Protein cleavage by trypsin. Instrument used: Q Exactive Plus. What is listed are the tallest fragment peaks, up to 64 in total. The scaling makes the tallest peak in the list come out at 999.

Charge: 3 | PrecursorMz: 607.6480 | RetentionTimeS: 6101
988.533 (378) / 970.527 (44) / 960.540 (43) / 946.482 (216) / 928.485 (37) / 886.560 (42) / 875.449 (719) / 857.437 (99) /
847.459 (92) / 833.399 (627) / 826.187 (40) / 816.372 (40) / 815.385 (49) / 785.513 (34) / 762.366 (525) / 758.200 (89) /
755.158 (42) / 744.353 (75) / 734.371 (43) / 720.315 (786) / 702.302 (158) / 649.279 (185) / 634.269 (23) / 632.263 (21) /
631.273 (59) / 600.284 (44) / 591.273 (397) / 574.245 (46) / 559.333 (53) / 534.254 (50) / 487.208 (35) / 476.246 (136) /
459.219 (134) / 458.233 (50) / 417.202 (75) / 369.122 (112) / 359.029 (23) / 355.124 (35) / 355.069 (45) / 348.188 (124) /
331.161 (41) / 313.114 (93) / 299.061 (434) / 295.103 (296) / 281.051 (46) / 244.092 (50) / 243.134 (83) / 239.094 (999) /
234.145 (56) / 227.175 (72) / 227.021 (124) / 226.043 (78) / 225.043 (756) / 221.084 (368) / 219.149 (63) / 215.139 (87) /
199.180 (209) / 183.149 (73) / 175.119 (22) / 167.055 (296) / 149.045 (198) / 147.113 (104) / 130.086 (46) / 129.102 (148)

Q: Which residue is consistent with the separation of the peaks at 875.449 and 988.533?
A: The spacing comes out at 113.084. That corresponds to leucine or isoleucine (L/I), residue mass 113.084.

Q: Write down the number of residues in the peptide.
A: Length: 15 residues.

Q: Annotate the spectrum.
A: y1 +K 147.113; y2 +S 234.145; y3 +N 348.188; y4 +Q 476.246; y5 +D 591.273; y6 +E 720.315; y7 +L 833.399; y7++ 417.202; y8 +L 946.482; b4 534.254; b5 +D 649.279; b6 +L 762.366; b7 +L 875.449; b8 +L 988.533; y1-H2O 129.102; y1-NH3 130.086; y3-NH3 331.161; y4-H2O 458.233; y4-NH3 459.219; y5-NH3 574.245; y6-H2O 702.302; y7-H2O 815.385; y7-NH3 816.372; b5-H2O 631.273; b6-H2O 744.353; b7-H2O 857.437; b8-H2O 970.527; a6 734.371; a7 847.459; a8 960.540; LL-CO internal 199.180; LE-CO internal 215.139; LL internal 227.175; LE internal 243.134; DQ internal 244.092

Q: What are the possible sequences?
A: KFEEDLLLLEDQNSK
Certainty: near certain
Lower-ranked matches: none close

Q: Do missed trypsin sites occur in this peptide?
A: 1, namely after K1.

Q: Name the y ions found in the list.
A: y1, y2, y3, y4, y5, y6, y7 and y8.